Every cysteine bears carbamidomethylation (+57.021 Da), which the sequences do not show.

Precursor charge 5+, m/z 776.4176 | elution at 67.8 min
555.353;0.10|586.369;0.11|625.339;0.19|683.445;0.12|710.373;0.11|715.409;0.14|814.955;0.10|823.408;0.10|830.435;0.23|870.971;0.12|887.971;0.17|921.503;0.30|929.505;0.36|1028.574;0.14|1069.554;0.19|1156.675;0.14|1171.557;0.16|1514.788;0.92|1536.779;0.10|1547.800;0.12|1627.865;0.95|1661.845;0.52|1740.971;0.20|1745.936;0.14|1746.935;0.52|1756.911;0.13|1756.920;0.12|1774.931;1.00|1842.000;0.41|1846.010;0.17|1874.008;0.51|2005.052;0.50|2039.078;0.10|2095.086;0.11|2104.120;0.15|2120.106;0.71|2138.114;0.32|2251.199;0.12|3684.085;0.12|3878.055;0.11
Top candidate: KAIELKPDMANAHQNLVYTIIGDDAKVVDEINALR
Posterior probability: 0.99
Error: +2.8 ppm
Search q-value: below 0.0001
Precursor neutral mass: 3877.052 Da
Order taken from the database: K1-L5, P7-H13, G22-A25, I31-R35
Marked peaks:
b5	555.353
y5	586.369
b17^3+	625.339
b6	683.445
b13^2+	710.373
y6	715.409
y7	830.435
y16^2+	870.971
b16^2+	887.971
y17^2+	921.503
y8	929.505
y9	1028.574
b19^2+	1069.554
y10	1156.675
y14	1514.788
b14	1547.800
y15	1627.865
b15	1661.845
y16	1740.971
a16	1746.935
b16-18	1756.920
b16	1774.931
y17	1842.000
a17	1846.010
b17	1874.008
y18	2005.052
y19	2104.120
b19-18	2120.106
b19	2138.114
b20	2251.199
parent	3878.055

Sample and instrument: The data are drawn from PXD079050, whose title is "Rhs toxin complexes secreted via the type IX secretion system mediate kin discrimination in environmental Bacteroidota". The sample was taken from Chryseobacterium nematophagum. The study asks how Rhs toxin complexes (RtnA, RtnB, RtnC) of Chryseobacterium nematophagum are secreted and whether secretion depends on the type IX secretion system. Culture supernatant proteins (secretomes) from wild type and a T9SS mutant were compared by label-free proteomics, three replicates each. Sample conditions: material: culture supernatant (secreted proteins); time: overnight culture; extract: TCA precipitation. The protease here was trypsin. Analysis was carried out on timsTOF HT.